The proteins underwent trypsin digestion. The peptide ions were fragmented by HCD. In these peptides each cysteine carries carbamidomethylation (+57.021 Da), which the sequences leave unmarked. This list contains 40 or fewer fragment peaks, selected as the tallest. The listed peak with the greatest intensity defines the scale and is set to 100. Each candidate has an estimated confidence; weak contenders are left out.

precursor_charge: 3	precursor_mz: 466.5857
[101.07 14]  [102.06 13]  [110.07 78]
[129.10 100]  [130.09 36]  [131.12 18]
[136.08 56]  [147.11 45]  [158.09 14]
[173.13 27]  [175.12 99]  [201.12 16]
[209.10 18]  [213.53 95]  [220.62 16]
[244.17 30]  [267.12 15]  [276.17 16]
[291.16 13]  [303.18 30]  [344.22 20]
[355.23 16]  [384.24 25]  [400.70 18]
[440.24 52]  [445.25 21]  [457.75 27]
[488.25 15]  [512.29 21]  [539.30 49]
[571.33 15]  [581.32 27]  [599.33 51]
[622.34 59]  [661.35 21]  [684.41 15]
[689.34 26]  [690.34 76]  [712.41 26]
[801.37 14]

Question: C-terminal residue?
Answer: Arginine, R.

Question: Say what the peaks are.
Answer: 175.12 y1 +R; 303.18 y2 +Q; 440.24 y3 +H; 220.62 y3 2+; 539.30 y4 +V; 384.24 b3 +RQV; 512.29 b4 +Q; 599.33 b5 +S; 712.41 b6 +L; 158.09 y1-NH3; 622.34 y5-CH4SO; 581.32 b5-H2O; 291.16 b5-H2O 2+; 571.33 a5; 684.41 a6; 445.25 precursor-CH4SO 3+; 101.07 immonium Q; 110.07 immonium H

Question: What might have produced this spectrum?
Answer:
1) RQVQSLM(+15.99)VHQR	99%